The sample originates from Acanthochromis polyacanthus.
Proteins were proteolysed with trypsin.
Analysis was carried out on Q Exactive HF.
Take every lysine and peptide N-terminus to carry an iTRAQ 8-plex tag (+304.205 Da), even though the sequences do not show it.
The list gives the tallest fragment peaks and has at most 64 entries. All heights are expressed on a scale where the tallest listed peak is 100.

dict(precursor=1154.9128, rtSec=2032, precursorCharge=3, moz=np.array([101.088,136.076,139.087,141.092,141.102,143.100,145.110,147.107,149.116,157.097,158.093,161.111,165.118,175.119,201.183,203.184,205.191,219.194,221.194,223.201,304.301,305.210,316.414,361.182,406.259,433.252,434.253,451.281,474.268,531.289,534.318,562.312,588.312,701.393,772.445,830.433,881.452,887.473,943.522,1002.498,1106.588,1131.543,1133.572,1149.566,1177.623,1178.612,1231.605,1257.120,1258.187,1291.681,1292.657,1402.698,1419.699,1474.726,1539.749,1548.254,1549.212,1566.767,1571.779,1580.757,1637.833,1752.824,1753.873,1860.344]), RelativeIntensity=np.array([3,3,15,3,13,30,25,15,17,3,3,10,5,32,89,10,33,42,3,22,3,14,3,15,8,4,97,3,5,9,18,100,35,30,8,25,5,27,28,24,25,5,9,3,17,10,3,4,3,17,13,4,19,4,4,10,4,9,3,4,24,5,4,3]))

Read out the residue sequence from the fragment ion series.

The precursor's neutral mass is 3461.717 Da, given m/z 1154.9128 and charge 3+.

y series, read from the C-terminus, beginning at water plus a proton (19.018):
y1 175.119: +156.101 = R
y? 361.182: +186.063 = a gap (could be W, or A + D, or E + G, in either order)
y? 474.268: +113.086 = L/I
y? 531.289: +57.021 = G
y? 588.312: +57.023 = G
y? 701.393: +113.081 = L/I
y? 830.433: +129.040 = E
y? 943.522: +113.089 = L/I
y? 1106.588: +163.066 = Y
y? 1177.623: +71.035 = A
y? 1291.681: +114.058 = N
y? 1637.833: +346.152 = an open gap
Step from the final y ion to the whole peptide (MH+): 1824.89 = an open gap

Stepping through the b ions from the N-terminus, beginning from a proton (1.007):
b1 434.253: +433.246 = E with the terminal +304.21
b2 562.312: +128.059 = Q
b4 772.445: +210.133 = a gap (could be L/I + P, in either order)
b5 887.473: +115.028 = D
b6 1002.498: +115.025 = D
b7 1131.543: +129.045 = E

Joining the ladders at b 1131.543 and y 1637.833: 694.36 = an open gap

The steps fix EQ[210.133]DDE[694.36][346.152]NAYLELGGL[186.063]R, where a mass stands for residues that they leave open. Each L may be isoleucine.

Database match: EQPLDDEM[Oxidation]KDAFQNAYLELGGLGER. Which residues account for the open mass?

PL accounts for the 210.133 gap (calc. 210.137).
M[Oxidation]K[iTRAQ8plex]D accounts for the 694.36 gap (calc. 694.363).
AFQ accounts for the 346.152 gap (calc. 346.164).
GE accounts for the 186.063 gap (calc. 186.064).
Whole peptide: calculated 3461.723 Da, measured 3461.717.

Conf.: very high
Peak assignments: 136.076 is imm Y, 158.093 is y1-NH3, 175.119 is y1, 305.210 is tag ion, 361.182 is y3, 406.259 is a1, 434.253 is b1, 474.268 is y4, 531.289 is y5, 534.318 is a2, 562.312 is b2, 588.312 is y6, 701.393 is y7, 772.445 is b4, 830.433 is y8, 887.473 is b5, 943.522 is y9, 1002.498 is b6, 1106.588 is y10, 1131.543 is b7, 1177.623 is y11, 1291.681 is y12, 1402.698 is y22++, 1419.699 is y13, 1566.767 is y14, 1571.779 is b23-NH3++, 1637.833 is y15, 1752.824 is y16